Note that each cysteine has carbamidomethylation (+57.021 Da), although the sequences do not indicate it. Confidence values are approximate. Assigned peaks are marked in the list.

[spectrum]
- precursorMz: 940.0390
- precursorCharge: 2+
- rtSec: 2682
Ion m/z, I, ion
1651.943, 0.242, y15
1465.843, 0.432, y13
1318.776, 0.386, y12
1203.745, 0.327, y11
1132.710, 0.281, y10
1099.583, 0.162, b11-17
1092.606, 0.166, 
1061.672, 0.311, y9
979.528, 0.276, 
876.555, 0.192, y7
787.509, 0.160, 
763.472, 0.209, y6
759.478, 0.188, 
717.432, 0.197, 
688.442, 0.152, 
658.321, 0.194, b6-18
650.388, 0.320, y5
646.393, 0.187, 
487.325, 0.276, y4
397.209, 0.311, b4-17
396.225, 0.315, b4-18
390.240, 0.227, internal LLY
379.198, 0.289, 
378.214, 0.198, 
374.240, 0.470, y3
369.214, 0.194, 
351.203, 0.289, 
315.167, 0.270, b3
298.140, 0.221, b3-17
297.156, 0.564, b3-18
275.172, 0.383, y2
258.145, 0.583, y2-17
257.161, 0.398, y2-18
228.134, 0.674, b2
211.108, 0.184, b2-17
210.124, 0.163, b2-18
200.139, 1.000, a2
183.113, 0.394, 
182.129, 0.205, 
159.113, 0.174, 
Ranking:
* QVSVFDAAGKLLYIVQK [0.99]
Modified residues: none
Share of listed intensity explained: 75%
Organism: Flavobacterium johnsoniae

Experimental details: The origin of the sample is Flavobacterium johnsoniae UW101. Sample conditions: strain: UW101; extract: SDS-PAGE gel bands, trypsin digest. The digestion used trypsin. MS/MS acquired on Orbitrap Fusion Lumos.